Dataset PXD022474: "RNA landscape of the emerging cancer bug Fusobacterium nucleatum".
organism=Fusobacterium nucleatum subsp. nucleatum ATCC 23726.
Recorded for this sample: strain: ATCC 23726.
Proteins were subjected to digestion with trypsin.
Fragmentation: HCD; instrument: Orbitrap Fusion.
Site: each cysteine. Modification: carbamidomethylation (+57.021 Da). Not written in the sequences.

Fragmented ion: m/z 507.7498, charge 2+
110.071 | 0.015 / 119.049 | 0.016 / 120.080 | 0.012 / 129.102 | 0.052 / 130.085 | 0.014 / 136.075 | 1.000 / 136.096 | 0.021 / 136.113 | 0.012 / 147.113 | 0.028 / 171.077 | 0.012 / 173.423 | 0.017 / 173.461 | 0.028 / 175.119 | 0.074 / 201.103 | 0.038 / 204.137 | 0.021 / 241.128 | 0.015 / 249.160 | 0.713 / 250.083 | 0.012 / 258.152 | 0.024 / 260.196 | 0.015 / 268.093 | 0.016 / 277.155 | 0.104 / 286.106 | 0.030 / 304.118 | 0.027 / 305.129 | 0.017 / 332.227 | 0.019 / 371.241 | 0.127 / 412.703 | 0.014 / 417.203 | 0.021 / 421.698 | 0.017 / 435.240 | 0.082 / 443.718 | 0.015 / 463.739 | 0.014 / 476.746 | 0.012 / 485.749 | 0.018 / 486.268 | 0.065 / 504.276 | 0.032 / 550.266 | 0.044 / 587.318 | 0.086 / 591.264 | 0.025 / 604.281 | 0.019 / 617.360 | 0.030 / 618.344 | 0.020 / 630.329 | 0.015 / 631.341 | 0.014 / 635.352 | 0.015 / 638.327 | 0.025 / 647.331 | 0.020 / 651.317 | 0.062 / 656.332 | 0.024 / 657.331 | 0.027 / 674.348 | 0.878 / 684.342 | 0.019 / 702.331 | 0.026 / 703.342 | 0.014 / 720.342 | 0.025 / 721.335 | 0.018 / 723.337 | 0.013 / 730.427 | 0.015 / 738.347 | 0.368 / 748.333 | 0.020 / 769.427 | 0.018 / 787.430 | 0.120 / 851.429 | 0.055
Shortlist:
* YLSTDLM[+15.9949]R 0.99
Modified residues: oxidation on M7
Elemental formula: C43H71N11O15S
Error: -0.1 ppm
Bond coverage: 6 of 7
Protein: Pyridoxal-phosphate dependent protein (srpG2, D5RAF5)
Measured neutral mass: 1013.485 Da
Order not shown by the fragments: L6-M7
Fragment annotation: 136.075 -> imm(Y), 175.119 -> y1, 249.160 -> a2, 277.155 -> b2, 305.129 -> y2-NH3, 371.241 -> y3-CH4SO, 435.240 -> y3, 486.268 -> y4-CH4SO, 550.266 -> y4, 587.318 -> y5-CH4SO, 651.317 -> y5, 674.348 -> y6-CH4SO, 720.342 -> y6-H2O, 738.347 -> y6, 787.430 -> y7-CH4SO, 851.429 -> y7